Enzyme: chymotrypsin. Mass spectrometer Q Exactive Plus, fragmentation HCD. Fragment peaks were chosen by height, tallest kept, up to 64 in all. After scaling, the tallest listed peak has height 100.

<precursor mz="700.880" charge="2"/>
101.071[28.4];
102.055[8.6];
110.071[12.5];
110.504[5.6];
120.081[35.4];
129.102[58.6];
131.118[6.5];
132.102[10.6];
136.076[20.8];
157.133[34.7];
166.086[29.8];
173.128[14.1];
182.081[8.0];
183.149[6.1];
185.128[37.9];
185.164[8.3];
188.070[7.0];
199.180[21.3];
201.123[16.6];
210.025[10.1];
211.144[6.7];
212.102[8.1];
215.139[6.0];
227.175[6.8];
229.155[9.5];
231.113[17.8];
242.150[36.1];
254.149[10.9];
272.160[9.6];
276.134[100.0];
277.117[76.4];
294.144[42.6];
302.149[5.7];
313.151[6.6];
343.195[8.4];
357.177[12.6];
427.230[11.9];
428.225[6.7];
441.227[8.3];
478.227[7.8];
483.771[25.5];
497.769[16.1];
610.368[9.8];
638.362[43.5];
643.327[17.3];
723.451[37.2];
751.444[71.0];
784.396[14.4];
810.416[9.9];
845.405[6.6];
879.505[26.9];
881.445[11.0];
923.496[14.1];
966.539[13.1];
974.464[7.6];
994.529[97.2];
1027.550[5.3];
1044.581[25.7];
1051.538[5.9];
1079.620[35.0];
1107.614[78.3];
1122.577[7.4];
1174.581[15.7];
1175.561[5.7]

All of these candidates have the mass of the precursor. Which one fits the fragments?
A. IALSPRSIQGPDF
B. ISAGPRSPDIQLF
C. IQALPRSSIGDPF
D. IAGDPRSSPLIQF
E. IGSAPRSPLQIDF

D, peptide IAGDPRSSPLIQF.

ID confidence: 99%
Peaks accounted for:
ion	m/z
y2-H2O	276.134
b10	994.529
b11	1107.614
y2-NH3	277.117
internal PRSSPL	638.362
y2	294.144
b2	185.128
b3	242.150
immonium F	120.081
a11	1079.620
a2	157.133
y1	166.086
immonium Q	101.071
y9	1044.581
internal LI-CO	199.180
b10++	497.769
b8	784.396
a10	966.539
b4	357.177
b9	881.445
b9++	441.227
internal LI	227.175
internal PL	211.144
internal PRSS	428.225
internal PL-CO	183.149
y9-NH3	1027.550